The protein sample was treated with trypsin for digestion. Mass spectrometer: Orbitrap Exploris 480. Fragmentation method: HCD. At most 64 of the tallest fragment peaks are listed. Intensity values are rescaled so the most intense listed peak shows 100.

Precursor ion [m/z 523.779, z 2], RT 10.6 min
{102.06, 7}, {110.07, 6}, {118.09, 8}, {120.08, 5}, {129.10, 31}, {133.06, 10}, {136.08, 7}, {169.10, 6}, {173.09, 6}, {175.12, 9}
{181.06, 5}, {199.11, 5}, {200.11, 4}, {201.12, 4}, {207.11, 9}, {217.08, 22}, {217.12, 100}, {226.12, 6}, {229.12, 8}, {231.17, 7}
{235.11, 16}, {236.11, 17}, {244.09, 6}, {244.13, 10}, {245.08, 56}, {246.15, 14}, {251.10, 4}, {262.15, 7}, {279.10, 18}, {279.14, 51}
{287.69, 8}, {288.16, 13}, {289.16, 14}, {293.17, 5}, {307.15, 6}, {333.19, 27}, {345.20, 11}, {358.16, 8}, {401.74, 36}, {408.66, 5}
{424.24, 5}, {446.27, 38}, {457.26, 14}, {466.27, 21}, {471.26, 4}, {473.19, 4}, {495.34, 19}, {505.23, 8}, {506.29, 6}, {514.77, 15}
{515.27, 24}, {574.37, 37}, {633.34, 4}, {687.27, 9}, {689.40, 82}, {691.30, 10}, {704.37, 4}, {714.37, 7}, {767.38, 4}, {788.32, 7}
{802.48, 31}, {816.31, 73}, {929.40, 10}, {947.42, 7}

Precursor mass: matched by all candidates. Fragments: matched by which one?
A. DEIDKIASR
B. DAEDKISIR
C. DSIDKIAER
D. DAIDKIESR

The answer is A.

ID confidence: 99%
Fragment assignments: Imm-E = 102.06, y1 = 175.12, internal ID-CO = 201.12, a2 = 217.08, internal ID = 229.12, internal DK = 244.13, b2 = 245.08, y2 = 262.15, y5²⁺ = 287.69, y3 = 333.19, y6²⁺ = 345.20, b3 = 358.16, y7²⁺ = 401.74, y4 = 446.27, y8-H2O²⁺ = 457.26, y8²⁺ = 466.27, b4 = 473.19, prec-H2O²⁺ = 514.77, prec-NH3²⁺ = 515.27, y5 = 574.37, y6 = 689.40, b6 = 714.37, y7 = 802.48